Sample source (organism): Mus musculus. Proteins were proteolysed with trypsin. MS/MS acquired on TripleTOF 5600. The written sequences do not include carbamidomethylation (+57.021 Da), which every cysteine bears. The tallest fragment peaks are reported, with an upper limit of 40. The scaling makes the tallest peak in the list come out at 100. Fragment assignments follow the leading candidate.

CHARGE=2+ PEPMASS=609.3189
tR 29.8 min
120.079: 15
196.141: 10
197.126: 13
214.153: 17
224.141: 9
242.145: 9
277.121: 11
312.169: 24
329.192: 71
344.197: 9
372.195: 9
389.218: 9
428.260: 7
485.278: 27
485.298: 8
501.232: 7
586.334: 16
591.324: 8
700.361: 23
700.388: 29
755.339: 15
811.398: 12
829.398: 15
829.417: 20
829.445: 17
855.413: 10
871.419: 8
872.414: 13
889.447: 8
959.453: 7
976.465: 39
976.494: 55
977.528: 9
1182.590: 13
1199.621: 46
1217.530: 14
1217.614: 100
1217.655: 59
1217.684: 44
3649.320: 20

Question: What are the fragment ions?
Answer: 329.192 is y3 +PGR | 428.260 is y4 +V | 485.278 is y5 +G | 586.334 is y6 +T | 700.361 is y7 +N | 829.417 is y8 +E | 976.494 is y9 +F | 242.145 is b2 +QL | 389.218 is b3 +F | 889.447 is b8 | 312.169 is y3-NH3 | 811.398 is y8-H2O | 959.453 is y9-NH3 | 224.141 is b2-H2O | 372.195 is b3-NH3 | 501.232 is b4-NH3 | 871.419 is b8-H2O | 872.414 is b8-NH3 | 214.153 is a2 | 197.126 is internal VP | 120.079 is F immonium

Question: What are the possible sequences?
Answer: QLFENTGVPGR - very high

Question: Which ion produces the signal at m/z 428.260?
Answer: m/z 428.260 is y4: the last 4 residues (VPGR), charge 1+.

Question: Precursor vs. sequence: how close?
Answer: We calculate m/z 609.3173, so the error is +2.6 ppm.